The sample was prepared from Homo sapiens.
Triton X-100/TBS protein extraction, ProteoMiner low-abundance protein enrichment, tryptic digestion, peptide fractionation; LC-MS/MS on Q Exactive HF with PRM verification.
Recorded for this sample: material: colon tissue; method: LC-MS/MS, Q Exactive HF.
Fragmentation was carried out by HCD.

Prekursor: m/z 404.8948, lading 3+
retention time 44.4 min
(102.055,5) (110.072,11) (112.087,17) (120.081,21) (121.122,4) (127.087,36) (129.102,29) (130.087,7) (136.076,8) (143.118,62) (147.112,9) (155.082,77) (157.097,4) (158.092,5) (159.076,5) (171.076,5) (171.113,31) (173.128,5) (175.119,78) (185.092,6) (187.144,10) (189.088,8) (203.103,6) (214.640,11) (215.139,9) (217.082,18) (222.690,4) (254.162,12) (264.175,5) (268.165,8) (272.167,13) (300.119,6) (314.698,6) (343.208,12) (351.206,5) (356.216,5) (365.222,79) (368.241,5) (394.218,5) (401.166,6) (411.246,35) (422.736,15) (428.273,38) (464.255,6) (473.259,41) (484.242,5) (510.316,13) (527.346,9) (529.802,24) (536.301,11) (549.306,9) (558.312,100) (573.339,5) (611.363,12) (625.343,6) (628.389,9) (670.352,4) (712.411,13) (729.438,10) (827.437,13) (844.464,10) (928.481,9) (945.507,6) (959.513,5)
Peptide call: PGLTDTTVPRR - very strong, 99%
Elemental formula: C51H89N17O17 | Bond coverage: 9 of 10 | Stretches of unproven order: P9-R10
What each peak is: {"558.312": "y10++", "365.222": "y6++", "175.119": "y1", "155.082": "b2", "143.118": "int(GL-CO)", "473.259": "y8++", "428.273": "y3", "127.087": "a2", "411.246": "y3-NH3", "171.113": "int(GL)", "529.802": "y9++", "217.082": "int(TD)", "112.087": "R-NH3 immonium", "422.736": "y7++", "510.316": "y4-NH3", "712.411": "y6-NH3", "827.437": "y7-NH3", "611.363": "y5-NH3", "254.162": "int(PR)", "214.640": "y3++", "729.438": "y6", "844.464": "y7", "187.144": "int(LT-CO)", "928.481": "y8-NH3", "527.346": "y4", "628.389": "y5", "215.139": "int(LT)", "549.306": "y10-H2O++", "268.165": "b3", "189.088": "int(TD-CO)", "185.092": "int(TT-H2O)", "945.507": "y8", "314.698": "y5++", "203.103": "int(TT)", "464.255": "y8-H2O++", "351.206": "b4-H2O", "484.242": "b5", "264.175": "y4++", "356.216": "y6-H2O++", "158.092": "y1-NH3"}